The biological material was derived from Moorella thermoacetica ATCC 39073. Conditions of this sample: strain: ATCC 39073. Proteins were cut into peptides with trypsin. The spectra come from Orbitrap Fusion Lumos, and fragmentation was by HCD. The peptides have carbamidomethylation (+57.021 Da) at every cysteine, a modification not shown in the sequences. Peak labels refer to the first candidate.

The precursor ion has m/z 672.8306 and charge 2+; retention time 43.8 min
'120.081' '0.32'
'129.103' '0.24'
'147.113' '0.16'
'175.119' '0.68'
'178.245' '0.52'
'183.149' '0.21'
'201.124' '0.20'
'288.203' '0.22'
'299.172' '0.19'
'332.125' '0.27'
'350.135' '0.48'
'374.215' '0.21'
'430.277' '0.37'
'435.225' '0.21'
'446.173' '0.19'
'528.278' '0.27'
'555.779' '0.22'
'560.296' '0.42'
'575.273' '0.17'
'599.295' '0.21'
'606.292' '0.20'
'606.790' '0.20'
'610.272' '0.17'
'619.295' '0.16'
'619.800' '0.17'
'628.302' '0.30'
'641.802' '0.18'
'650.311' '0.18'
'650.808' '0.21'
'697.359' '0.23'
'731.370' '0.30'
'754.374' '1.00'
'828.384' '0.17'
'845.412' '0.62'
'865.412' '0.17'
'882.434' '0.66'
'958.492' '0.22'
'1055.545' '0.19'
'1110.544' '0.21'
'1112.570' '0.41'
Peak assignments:
m/z 120.08: imm(F)
m/z 175.12: y1
m/z 299.17: int. IQG
m/z 332.13: b3-H2O
m/z 350.14: b3
m/z 374.22: y3
m/z 555.78: y9^2
m/z 560.30: y4
m/z 599.30: y10^2
m/z 697.36: y5
m/z 754.37: y6
m/z 865.41: y7-NH3
m/z 882.43: y7
m/z 1110.54: y9
Rank 1: FSDIQGHWAQR (90%)
PTMs: none
Formula: C60H85N19O17
Matched intensity: 45%